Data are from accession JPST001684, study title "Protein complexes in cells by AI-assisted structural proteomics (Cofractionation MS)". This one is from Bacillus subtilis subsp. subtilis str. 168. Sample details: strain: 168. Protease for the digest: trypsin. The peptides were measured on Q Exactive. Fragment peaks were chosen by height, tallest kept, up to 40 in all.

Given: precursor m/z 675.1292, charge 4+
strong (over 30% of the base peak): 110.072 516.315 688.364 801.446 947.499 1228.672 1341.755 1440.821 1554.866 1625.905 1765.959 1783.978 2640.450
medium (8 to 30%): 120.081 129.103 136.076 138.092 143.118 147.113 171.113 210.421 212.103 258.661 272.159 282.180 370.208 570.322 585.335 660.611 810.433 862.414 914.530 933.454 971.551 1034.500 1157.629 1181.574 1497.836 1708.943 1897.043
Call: RFQLAGHHPIALVGGATGLIGDPSGKK - very strong
Mods: none | Elemental formula: C121H197N37O33 | Error: +0.1 ppm | Share of listed intensity explained: 84% | Bond coverage: 15 of 26 | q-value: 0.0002 | Source protein: Tyrosine--tRNA ligase 1 (tyrS1, P22326) | Species: Bacillus subtilis | Residues the ladder does not order: R1-H7, P9-I10, G21-D22, P23-K26
Fragment ions: 110.07 is imm(H) | 120.08 is imm(F) | 129.10 is y1-H2O | 143.12 is internal GL-CO | 147.11 is y1 | 171.11 is internal GL | 258.66 is y5^2 | 272.16 is internal TGL | 282.18 is internal PIA | 370.21 is internal QLAG | 516.32 is y5 | 688.36 is y7 | 801.45 is y8 | 810.43 is b7 | 914.53 is y9 | 947.50 is b8 | 971.55 is y10 | 1157.63 is b10 | 1228.67 is b11 | 1341.76 is b12 | 1440.82 is b13 | 1497.84 is b14 | 1554.87 is b15 | 1625.91 is b16 | 1708.94 is b17-H2O | 1765.96 is b18-H2O | 1783.98 is b18 | 1897.04 is b19